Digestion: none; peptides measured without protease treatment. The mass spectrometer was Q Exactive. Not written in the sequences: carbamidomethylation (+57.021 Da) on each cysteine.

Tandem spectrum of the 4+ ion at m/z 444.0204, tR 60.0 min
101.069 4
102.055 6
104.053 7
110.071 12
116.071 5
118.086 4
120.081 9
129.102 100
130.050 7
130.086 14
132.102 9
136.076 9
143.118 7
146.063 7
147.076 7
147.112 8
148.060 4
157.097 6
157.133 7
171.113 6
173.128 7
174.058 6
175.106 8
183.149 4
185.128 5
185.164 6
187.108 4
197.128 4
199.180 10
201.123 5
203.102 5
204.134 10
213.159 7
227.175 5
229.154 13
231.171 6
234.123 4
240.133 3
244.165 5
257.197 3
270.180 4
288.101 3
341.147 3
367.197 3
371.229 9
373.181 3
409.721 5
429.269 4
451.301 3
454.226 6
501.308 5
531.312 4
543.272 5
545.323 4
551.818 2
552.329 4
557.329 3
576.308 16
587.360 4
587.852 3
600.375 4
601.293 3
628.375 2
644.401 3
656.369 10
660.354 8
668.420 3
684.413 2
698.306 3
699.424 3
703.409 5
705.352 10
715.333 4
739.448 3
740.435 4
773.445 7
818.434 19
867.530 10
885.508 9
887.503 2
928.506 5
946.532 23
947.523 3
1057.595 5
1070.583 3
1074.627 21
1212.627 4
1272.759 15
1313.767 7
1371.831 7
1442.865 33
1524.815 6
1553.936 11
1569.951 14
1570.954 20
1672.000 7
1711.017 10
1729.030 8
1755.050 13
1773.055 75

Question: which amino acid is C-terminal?
Lysine, written K.

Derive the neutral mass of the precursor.
Applying (m/z − 1.00728) × 4 yields 1772.052 Da.

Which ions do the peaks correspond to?
102.055 (imm(E)); 129.102 (y1-H2O+); 130.086 (y1-NH3+); 147.112 (y1+); 157.097 (b3-H2O++); 175.106 (a2+); 187.108 (y2-NH3+); 203.102 (b2+); 204.134 (y2+); 270.180 (int AVV); 371.229 (int KIE); 373.181 (int TRD); 409.721 (y7++); 501.308 (b5+); 576.308 (y5+); 600.375 (b6+); 628.375 (y11-NH3++); 705.352 (y6+); 818.434 (y7+); 946.532 (y8+); 1057.595 (y9-NH3+); 1074.627 (y9+); 1272.759 (y11+); 1371.831 (y12+); 1442.865 (y13+); 1553.936 (y14-NH3+); 1570.954 (y14+); 1672.000 (y15+); 1773.055 (precursor+)

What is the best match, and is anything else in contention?
TTKAVVVKKIETRDGK
Confidence: 99%
Other candidates: -

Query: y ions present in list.
y1, y2, y5, y6, y7, y8, y9, y11, y12, y13, y14 and y15.

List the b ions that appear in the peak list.
b2, b5 and b6.